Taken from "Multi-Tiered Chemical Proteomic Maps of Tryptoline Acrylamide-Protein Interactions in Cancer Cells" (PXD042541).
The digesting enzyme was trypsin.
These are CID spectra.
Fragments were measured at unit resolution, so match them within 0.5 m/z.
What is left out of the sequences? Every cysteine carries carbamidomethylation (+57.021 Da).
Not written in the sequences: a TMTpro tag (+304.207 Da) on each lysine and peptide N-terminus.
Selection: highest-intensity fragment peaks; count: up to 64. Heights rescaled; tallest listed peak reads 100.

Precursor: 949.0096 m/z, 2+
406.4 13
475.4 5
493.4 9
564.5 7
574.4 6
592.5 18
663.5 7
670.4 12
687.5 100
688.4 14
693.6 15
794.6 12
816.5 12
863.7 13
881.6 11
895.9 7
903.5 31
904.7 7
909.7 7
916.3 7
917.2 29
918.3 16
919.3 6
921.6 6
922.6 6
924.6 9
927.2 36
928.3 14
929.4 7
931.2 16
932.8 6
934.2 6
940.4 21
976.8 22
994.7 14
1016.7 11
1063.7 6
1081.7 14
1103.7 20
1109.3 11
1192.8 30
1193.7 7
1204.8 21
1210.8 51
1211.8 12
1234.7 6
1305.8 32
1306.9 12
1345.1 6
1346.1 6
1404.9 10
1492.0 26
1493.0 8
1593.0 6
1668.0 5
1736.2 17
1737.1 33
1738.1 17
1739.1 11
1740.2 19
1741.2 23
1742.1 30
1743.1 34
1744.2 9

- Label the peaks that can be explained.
  * 687.5 = y5
* 816.5 = y6 +E
* 903.5 = y7 +S
* 1016.7 = y8 +I
* 1103.7 = y9 +S
* 1204.8 = y10 +T
* 1305.8 = y11 +T
* 1404.9 = y12 +V
* 1492.0 = y13 +S
* 406.4 = b1 +T
* 493.4 = b2 +S
* 592.5 = b3 +V
* 693.6 = b4 +T
* 794.6 = b5 +T
* 881.6 = b6 +S
* 994.7 = b7 +I
* 1081.7 = b8 +S
* 1210.8 = b9 +E
* 670.4 = y5-NH3
* 475.4 = b2-H2O
* 574.4 = b3-H2O
* 863.7 = b6-H2O
* 976.8 = b7-H2O
* 1063.7 = b8-H2O
* 1192.8 = b9-H2O
* 564.5 = a3
* 940.4 = precursor-H2O++
* 688.4 = y5 M+1
* 904.7 = y7 M+1
* 1193.7 = b9-H2O M+1
* 1211.8 = b9 M+1
* 1306.9 = y11 M+1
* 1493.0 = y13 M+1

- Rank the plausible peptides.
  {"TSVTTSISEPWTQR": 0.99}

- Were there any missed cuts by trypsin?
  There are none.

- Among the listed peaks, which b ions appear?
  b1, b2, b3, b4, b5, b6, b7, b8 and b9.